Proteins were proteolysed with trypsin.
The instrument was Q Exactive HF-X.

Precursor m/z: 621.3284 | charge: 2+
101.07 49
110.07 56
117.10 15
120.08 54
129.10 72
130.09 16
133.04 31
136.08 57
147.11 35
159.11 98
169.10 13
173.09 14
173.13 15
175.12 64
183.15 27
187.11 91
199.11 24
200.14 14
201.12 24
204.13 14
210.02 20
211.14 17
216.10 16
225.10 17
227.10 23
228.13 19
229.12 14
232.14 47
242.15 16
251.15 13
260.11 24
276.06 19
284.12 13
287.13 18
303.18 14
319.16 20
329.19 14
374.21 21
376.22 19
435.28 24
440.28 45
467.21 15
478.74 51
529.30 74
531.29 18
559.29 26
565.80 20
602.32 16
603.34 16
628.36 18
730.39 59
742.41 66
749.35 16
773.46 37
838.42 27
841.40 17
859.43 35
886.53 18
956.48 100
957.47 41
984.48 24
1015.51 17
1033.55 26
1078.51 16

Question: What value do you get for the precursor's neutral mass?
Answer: That works out to 1240.642 Da: (m/z − 1.00728) × 2.

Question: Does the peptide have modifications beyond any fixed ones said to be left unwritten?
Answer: No, there is none to report.

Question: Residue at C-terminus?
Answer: Arginine, symbol R.

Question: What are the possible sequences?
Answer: SVVPEGAAAIDGR 99%

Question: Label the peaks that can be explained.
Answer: 159.11: a2, 169.10: b2-H2O, 175.12: y1, 187.11: b2, 232.14: y2, 284.12: int(PEG), 478.74: y10(2+), 531.29: y5, 602.32: y6, 730.39: y8, 859.43: y9, 956.48: y10

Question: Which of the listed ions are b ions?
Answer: b2.

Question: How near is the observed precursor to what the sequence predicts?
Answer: By calculation the m/z is 621.3279, which means an error of +0.9 ppm.